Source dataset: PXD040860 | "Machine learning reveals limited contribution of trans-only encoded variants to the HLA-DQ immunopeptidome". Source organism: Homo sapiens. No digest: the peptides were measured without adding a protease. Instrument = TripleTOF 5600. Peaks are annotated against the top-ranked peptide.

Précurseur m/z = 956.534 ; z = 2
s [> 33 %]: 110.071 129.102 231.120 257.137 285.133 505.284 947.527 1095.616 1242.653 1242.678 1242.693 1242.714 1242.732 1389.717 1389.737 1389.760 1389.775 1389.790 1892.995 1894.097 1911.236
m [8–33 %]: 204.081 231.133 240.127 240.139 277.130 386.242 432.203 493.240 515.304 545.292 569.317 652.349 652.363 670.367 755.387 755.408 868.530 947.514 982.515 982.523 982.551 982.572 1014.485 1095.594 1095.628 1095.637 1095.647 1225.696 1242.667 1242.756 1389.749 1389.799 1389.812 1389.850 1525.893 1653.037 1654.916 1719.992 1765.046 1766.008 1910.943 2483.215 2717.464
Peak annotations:
* 755.408 = y6
* 982.523 = y8
* 1095.616 = y9
* 1242.678 = y10
* 1389.749 = y11
* 1654.916 = y13
* 386.242 = b3
* 670.367 = b5
* 1766.008 = b14
* 755.387 = y12-17(2+)
* 240.139 = b2-18
* 505.284 = b4-18
* 1242.653 = b10-18
* 947.514 = precursor-18(2+)
* 432.203 = internal HFF
* 545.292 = internal HFFI
* 110.071 = imm H
Peptide: EKKHFFINICHRVLQ
Confidence: confident
Chemical formula: C88H138N26O20S
Matched intensity: 23%
Species: Homo sapiens